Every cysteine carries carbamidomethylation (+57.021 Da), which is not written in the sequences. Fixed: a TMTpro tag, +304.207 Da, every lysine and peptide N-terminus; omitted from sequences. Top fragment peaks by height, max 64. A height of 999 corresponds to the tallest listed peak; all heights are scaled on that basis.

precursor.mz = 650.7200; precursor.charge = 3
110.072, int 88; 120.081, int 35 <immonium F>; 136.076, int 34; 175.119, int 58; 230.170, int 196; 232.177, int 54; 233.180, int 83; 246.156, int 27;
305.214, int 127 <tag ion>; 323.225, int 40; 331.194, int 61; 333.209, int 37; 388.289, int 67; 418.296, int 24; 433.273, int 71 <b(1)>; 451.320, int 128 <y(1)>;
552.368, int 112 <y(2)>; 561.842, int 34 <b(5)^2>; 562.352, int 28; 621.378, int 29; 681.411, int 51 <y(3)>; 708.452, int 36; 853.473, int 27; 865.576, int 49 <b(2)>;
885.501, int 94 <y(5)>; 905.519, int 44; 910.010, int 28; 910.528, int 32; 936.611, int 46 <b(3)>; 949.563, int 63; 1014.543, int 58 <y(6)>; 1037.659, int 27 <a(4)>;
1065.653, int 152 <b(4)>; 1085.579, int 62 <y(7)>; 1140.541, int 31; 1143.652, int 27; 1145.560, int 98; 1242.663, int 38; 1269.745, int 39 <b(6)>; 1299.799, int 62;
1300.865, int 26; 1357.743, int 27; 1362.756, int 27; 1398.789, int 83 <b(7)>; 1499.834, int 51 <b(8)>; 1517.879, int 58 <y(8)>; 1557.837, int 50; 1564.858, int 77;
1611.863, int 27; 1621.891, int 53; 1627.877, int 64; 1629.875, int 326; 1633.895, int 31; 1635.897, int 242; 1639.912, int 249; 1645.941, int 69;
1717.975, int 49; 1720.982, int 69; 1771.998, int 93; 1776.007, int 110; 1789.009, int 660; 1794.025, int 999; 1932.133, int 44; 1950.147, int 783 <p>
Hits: {"QKAEGFETK": "99%"}
Chemical formula: C69[13C]21H147N15[15N]6O25
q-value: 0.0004
Protein: non-specific serine/threonine protein kinase (ALPK3, A0A9F2MY22)
Protein's organism: Python bivittatus
Order not fixed by the main ion series: none

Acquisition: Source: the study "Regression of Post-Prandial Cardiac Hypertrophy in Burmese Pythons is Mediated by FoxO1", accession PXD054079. organism=Python bivittatus. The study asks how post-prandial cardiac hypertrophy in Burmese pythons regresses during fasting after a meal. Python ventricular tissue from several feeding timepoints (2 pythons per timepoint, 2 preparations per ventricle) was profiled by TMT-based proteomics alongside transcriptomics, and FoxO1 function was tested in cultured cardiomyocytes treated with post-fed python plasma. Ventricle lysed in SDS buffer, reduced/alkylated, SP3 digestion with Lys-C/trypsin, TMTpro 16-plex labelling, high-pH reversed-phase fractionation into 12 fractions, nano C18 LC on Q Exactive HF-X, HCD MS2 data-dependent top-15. Experimental condition: material: heart ventricle tissue; mixed: pooled feeding timepoints (TMT multiplex). The sample was digested using trypsin. Data were collected on Q Exactive HF-X. Fragment peaks have been charge-reduced to 1+ wherever their charge could be determined.